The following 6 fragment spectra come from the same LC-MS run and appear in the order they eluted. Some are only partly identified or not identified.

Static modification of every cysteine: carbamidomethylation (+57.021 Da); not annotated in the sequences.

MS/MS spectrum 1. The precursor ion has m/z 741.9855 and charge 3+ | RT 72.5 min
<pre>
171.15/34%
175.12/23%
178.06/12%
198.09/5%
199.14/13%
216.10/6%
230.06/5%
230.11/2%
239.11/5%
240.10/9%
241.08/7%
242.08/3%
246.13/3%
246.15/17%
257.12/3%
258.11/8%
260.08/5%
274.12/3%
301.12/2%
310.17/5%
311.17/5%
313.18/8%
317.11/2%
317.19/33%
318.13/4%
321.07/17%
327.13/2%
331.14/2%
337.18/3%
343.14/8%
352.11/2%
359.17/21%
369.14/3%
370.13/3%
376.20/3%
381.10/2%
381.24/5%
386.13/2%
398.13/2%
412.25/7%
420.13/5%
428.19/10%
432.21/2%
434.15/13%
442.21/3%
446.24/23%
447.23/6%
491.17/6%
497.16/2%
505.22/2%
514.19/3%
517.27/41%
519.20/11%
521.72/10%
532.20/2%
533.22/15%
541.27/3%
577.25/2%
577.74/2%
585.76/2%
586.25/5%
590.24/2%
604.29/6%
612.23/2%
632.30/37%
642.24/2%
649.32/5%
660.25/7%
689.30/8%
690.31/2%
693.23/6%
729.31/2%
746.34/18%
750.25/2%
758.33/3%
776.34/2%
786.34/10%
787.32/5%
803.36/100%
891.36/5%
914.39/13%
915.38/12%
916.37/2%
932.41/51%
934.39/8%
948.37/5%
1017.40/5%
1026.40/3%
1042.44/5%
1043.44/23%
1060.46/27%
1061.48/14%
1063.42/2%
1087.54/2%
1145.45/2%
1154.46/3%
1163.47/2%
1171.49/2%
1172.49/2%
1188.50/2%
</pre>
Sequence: VVCCLGSDGSQQEGNDAEAAR via the M+1 peak, probability 0.99
Elemental formula: C85H139N29O37S2
Interpreted peaks:
y1: 175.12
y2: 246.15
y3: 317.19
y4: 446.24
y5: 517.27
y7: 746.34
y8: 803.36
y9: 932.41
y10: 1060.46
b2: 199.14
b3: 359.17
b4: 519.20
b5: 632.30
b6: 689.30
b7: 776.34
b8: 891.36
b11: 1163.47
y7-NH3: 729.31
y8-NH3: 786.34
y9-H2O: 914.39
y9-NH3: 915.38
y10-H2O: 1042.44
y10-NH3: 1043.44
y10-H2O^2+: 521.72
y11-NH3: 1171.49
y11-H2O^2+: 585.76
y11-NH3^2+: 586.25
y16-H2O^2+: 787.32
b7-H2O: 758.33
b10-H2O: 1017.40
a2: 171.15
a5: 604.29
internal-SQ-H2O: 198.09
internal-SQ: 216.10
internal-QE-CO: 230.11
internal-QE-H2O: 240.10
internal-QQ: 257.12
internal-QE: 258.11
internal-CL: 274.12
internal-GSDG: 317.11
internal-CC: 321.07
internal-CLG: 331.14
internal-VCC: 420.13
internal-CCL: 434.15
internal-CCLG: 491.17
internal-VCCL: 533.22

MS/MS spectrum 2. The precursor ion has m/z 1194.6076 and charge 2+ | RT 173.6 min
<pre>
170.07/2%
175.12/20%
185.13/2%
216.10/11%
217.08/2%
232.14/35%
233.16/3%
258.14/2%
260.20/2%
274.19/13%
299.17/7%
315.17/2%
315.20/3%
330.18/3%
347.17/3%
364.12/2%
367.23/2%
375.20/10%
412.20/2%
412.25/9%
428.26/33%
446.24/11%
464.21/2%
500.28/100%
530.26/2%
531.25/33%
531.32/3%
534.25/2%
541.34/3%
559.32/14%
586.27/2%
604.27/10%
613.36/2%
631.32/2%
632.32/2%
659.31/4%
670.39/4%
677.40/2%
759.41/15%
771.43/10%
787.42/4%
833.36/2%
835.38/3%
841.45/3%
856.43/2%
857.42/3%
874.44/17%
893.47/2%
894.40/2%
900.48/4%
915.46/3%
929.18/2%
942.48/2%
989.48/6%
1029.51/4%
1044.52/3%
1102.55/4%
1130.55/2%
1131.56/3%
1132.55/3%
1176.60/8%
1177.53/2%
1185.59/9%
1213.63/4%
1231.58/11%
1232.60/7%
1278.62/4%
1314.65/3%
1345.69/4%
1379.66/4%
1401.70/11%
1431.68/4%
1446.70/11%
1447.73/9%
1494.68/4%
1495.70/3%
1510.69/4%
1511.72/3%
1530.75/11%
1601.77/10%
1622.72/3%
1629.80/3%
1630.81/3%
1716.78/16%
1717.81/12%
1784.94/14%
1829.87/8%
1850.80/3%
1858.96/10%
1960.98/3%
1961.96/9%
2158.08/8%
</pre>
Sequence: FLNALIDAEGIELDSKQPSN(deam)GR, probability 0.99
Elemental formula: C103H166N28O37; Precursor error: +1.6 ppm
Interpreted peaks:
y1: 175.12
y2: 232.14
y3: 347.17
y5: 531.25
y6: 659.31
y7: 787.42
y8: 874.44
y9: 989.48
y10: 1102.55
y11: 1231.58
y13: 1401.70
y14: 1530.75
y15: 1601.77
y16: 1716.78
y17: 1829.87
y17^2+: 915.46
b3: 375.20
b4: 446.24
b5: 559.32
b10: 1044.52
y8-H2O: 856.43
y8-NH3: 857.42
b8-NH3: 841.45
a2: 233.16
a5: 531.32
parent-H2O^2+: 1185.59
internal-LNA: 299.17
internal-LNAL: 412.25

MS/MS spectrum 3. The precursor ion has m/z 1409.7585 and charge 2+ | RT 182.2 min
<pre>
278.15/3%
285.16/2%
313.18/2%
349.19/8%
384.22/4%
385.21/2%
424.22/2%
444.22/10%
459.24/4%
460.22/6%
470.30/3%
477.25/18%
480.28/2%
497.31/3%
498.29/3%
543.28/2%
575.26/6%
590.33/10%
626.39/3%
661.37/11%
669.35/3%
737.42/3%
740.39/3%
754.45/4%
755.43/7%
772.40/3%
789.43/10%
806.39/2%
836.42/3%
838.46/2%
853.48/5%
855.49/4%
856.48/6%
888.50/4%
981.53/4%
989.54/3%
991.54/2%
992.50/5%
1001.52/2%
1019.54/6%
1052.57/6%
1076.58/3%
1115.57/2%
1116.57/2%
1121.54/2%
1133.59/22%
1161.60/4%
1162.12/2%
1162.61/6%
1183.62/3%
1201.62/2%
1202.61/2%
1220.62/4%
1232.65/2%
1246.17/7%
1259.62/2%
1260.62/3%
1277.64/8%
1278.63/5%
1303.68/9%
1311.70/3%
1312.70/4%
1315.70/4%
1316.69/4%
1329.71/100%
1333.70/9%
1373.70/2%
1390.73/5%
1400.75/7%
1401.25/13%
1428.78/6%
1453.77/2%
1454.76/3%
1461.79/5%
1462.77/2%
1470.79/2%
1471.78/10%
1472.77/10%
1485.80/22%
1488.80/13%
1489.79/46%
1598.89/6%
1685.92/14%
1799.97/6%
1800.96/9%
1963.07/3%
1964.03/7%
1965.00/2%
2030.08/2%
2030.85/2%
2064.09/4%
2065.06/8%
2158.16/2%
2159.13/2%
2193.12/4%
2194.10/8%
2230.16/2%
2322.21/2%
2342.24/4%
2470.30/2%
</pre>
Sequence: VLN(deam)GLKETYNSLGVPVGSTVQAIQAMK, probability 0.98
Elemental formula: C124H208N32O40S; Precursor error: +2.8 ppm
Interpreted peaks:
y2: 278.15
y3: 349.19
y4: 477.25
y5: 590.33
y6: 661.37
y7: 789.43
y8: 888.50
y9: 989.54
y10: 1076.58
y12: 1232.65
y13: 1329.71
y14: 1428.78
y15: 1485.80
y16: 1598.89
y18: 1799.97
y19: 1963.07
y20: 2064.09
y21: 2193.12
y24^2+: 1246.17
y25^2+: 1303.68
b4: 385.21
b5: 498.29
b6: 626.39
b7: 755.43
b8: 856.48
b9: 1019.54
b10: 1133.59
b11: 1220.62
b12: 1333.70
b13: 1390.73
b14: 1489.79
b16: 1685.92
b20: 2030.08
b21: 2158.16
b23: 2342.24
b24: 2470.30
y4-H2O: 459.24
y4-NH3: 460.22
y7-NH3: 772.40
y13-H2O: 1311.70
y13-NH3: 1312.70
b5-H2O: 480.28
b7-H2O: 737.42
b8-H2O: 838.46
b9-H2O: 1001.52
b10-H2O: 1115.57
b10-NH3: 1116.57
b11-H2O: 1202.61
b12-H2O: 1315.70
b12-NH3: 1316.69
b13-NH3: 1373.70
b14-H2O: 1471.78
b14-NH3: 1472.77
b23-H2O^2+: 1162.61
a5: 470.30
a9: 991.54
a14: 1461.79
parent-H2O^2+: 1400.75
parent-NH3^2+: 1401.25
internal-QAI: 313.18
internal-AIQA: 384.22
y18 iso1: 1800.96
y21 iso1: 2194.10

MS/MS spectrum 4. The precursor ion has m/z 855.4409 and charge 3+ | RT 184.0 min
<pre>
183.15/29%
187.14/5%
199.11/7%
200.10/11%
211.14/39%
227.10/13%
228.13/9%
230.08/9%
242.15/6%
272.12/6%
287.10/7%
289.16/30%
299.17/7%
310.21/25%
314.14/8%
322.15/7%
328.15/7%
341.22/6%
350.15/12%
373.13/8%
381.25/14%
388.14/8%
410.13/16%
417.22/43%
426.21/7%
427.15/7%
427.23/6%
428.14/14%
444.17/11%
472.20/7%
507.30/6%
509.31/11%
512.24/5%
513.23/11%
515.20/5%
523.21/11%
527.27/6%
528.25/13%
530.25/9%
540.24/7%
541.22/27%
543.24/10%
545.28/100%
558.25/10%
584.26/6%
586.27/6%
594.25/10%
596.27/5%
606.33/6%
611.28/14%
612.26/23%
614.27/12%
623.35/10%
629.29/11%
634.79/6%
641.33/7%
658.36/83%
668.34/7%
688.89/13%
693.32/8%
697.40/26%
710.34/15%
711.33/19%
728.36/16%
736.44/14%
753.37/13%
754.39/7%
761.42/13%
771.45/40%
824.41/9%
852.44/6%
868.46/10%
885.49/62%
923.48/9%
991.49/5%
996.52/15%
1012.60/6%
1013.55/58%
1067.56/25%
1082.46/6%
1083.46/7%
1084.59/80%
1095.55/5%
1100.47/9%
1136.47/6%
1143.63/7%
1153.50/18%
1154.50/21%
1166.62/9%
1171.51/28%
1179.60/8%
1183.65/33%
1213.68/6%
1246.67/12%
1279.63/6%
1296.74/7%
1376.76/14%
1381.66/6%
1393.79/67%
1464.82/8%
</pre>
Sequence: NN(deam)GTGIAVGDEAAPLIANNLIQQNR, probability 0.95
Elemental formula: C107H178N34O39; Precursor error: +0.7 ppm
Interpreted peaks:
y2: 289.16
y3: 417.22
y4: 545.28
y5: 658.36
y6: 771.45
y7: 885.49
y10: 1183.65
y11: 1296.74
y12: 1393.79
y12^2+: 697.40
y13: 1464.82
b2: 230.08
b3: 287.10
b4: 388.14
b6: 558.25
b7: 629.29
b8: 728.36
b12: 1100.47
b13: 1171.51
b15: 1381.66
y4-H2O: 527.27
y4-NH3: 528.25
y5-NH3: 641.33
y7-NH3: 868.46
y10-NH3: 1166.62
y12-NH3: 1376.76
y12-NH3^2+: 688.89
b5-NH3: 428.14
b6-H2O: 540.24
b6-NH3: 541.22
b7-H2O: 611.28
b7-NH3: 612.26
b8-H2O: 710.34
b8-NH3: 711.33
b12-H2O: 1082.46
b12-NH3: 1083.46
b13-H2O: 1153.50
b13-NH3: 1154.50
a6: 530.25
internal-PL-CO: 183.15
internal-PL: 211.14
internal-NL: 228.13
internal-IQ: 242.15
internal-VGD: 272.12
internal-IAN: 299.17
internal-NLI: 341.22
internal-GDEA: 373.13
internal-PLIAN: 509.31
internal-PLIANN: 623.35

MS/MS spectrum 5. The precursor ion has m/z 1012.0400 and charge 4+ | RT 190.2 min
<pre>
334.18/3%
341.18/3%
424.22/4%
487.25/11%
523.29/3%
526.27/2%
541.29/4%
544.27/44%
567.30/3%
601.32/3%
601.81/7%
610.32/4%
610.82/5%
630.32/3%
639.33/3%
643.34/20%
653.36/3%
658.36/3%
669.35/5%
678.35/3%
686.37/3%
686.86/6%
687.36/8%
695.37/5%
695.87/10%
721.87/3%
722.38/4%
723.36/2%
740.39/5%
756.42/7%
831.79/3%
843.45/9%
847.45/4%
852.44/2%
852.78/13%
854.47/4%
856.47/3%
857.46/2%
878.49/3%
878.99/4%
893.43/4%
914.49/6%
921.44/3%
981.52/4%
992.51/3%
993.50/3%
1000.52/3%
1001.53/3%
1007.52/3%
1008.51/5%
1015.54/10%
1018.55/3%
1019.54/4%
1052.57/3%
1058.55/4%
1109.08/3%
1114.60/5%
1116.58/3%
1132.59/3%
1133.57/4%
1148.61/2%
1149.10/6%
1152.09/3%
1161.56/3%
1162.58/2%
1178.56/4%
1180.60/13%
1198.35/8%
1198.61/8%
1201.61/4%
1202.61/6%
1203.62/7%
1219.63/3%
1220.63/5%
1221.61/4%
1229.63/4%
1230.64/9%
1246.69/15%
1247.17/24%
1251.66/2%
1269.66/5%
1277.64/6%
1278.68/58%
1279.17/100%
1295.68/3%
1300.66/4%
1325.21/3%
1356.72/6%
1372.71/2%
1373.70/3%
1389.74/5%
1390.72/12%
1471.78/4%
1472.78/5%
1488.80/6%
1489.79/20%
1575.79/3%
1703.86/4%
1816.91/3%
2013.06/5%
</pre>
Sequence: VLN(deam)GLKETYNSLGVPVGSTVQAIQAM(ox)KDVTASLVGPDAGK, probability 0.75; or VLNGLKETYNSLGVPVGSTVQAIQAM(ox)KDVTASLVGPDAGK via the M+1 peak, probability 0.10
The extra dalton could be deamidation or an isotope peak.
Interpreted peaks, taking the likeliest candidate:
y5: 487.25
y6: 544.27
y7: 643.34
y8: 756.42
y9: 843.45
y10: 914.49
y11: 1015.54
y12: 1114.60
y13: 1229.63
y16: 1575.79
y17: 1703.86
y17^2+: 852.44
y18: 1816.91
y20^2+: 1008.51
y23^2+: 1152.09
y24^2+: 1180.60
y26^2+: 1278.68
y26^3+: 852.78
y28^2+: 1356.72
b8: 856.47
b9: 1019.54
b10: 1133.57
b10^2+: 567.30
b11: 1220.63
b11^2+: 610.82
b13: 1390.72
b13^2+: 695.87
b14: 1489.79
y6-H2O: 526.27
y24-CH4SO^2+: 1148.61
y25-NH3^2+: 1221.61
y26-H2O^2+: 1269.66
b9-H2O: 1001.53
b11-H2O: 1202.61
b11-H2O^2+: 601.81
b12-H2O^2+: 658.36
b13-H2O: 1372.71
b13-NH3: 1373.70
b13-H2O^2+: 686.86
b13-NH3^2+: 687.36
b14-H2O: 1471.78
b14-NH3: 1472.78
b20-NH3: 2013.06
parent-H2O^4+: 1007.52
internal-PVGS: 341.18
internal-PVGSTV: 541.29
y24-CH4SO^2+ iso1: 1149.10
b11-H2O iso1: 1203.62
y26^2+ iso1: 1279.17

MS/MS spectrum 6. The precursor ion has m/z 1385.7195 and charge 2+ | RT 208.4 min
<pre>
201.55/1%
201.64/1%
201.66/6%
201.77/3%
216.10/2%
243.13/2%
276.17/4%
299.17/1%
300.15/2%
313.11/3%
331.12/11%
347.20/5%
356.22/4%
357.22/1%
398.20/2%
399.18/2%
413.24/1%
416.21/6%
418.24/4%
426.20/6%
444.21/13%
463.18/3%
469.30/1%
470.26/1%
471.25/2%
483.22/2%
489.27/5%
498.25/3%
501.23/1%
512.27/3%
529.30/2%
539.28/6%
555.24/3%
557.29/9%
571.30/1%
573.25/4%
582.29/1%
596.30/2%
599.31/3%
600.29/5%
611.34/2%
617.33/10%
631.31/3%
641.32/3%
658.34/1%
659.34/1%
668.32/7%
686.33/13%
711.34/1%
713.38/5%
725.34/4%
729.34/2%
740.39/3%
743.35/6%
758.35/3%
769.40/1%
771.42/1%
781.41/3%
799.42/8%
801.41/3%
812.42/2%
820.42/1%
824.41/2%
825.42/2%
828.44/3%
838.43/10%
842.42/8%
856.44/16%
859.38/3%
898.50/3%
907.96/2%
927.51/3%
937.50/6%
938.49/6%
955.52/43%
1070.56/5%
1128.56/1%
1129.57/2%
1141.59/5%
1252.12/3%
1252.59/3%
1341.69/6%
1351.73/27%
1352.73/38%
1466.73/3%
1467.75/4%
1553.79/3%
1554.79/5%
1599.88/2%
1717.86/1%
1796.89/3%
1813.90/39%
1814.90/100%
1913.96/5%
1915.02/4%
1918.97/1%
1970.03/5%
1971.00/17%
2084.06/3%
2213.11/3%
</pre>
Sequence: SGADIIELGVPYSDPLADGPAIQAAATR via the M+2 peak, probability 0.99
Elemental formula: C121H194N32O42
Interpreted peaks:
y2: 276.17
y3: 347.20
y4: 418.24
y5: 489.27
y6: 617.33
y9: 898.50
y11: 1070.56
y12: 1141.59
y14: 1351.73
y15: 1466.73
y16: 1553.79
b3: 216.10
b4: 331.12
b5: 444.21
b6: 557.29
b7: 686.33
b8: 799.42
b9: 856.44
b10: 955.52
b18: 1813.90
y7-NH3: 713.38
y10-NH3: 938.49
y18-NH3: 1796.89
b4-H2O: 313.11
b5-H2O: 426.20
b6-H2O: 539.28
b7-H2O: 668.32
b8-H2O: 781.41
b9-H2O: 838.43
b10-H2O: 937.50
a5: 416.21
a6: 529.30
a7: 658.34
a9: 828.44
a10: 927.51
internal-IE: 243.13
internal-ADI: 300.15
internal-IIE: 356.22
internal-ADII: 413.24
internal-PYSD: 463.18
internal-IIEL: 469.30
internal-DIIE: 471.25
a7 iso1: 659.34
y14 iso1: 1352.73
y16 iso1: 1554.79
b18 iso1: 1814.90

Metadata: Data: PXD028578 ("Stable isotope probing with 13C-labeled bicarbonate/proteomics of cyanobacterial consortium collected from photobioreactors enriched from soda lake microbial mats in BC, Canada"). Recorded for this sample: organism: cyanobacterial consortium (Candidatus Phormidium alkaliphilum with heterotrophic bacteria); material: cell pellet; treatment: 13C-bicarbonate (2% 13C); setting: stirred photobioreactor, 16:8 h light:dark. Protein digestion was performed with trypsin. The peptide ions were fragmented by HCD; the mass spectrometer was Q Exactive.